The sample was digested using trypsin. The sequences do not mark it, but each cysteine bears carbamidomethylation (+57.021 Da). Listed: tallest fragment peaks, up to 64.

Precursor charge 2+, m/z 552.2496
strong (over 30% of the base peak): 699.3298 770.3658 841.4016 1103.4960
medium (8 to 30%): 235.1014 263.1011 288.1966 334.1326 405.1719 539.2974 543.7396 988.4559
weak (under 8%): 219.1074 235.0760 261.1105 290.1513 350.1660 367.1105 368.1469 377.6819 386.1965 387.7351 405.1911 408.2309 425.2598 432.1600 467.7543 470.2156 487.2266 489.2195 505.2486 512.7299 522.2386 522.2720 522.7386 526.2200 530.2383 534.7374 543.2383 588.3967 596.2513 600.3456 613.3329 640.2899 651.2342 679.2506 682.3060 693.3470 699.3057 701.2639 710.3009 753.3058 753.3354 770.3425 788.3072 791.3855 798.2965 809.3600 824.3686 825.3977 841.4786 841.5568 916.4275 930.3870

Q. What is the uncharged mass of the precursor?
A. 1102.485 Da, calculated as (m/z − 1.00728) × 2.

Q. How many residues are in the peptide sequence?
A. The peptide has 9 residues.

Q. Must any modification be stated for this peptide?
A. No, nothing to report.

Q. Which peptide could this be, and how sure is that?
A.
#1 DFAACNHLR (0.99)

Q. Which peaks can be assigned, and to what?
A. {"a2": 235.1014, "b2": 263.1011, "y2": 288.1966, "b3": 334.1326, "y5(2+)": 350.1660, "b4": 405.1719, "y3-NH3": 408.2309, "y3": 425.2598, "y4-NH3": 522.2720, "y4": 539.2974, "precursor-H2O(2+)": 543.2383, "precursor-NH3(2+)": 543.7396, "b6": 679.2506, "y5-NH3": 682.3060, "y5": 699.3298, "y6-NH3": 753.3354, "y6": 770.3658, "b7-H2O": 798.2965, "y7-NH3": 824.3686, "y7": 841.4016, "y8": 988.4559, "precursor": 1103.4960}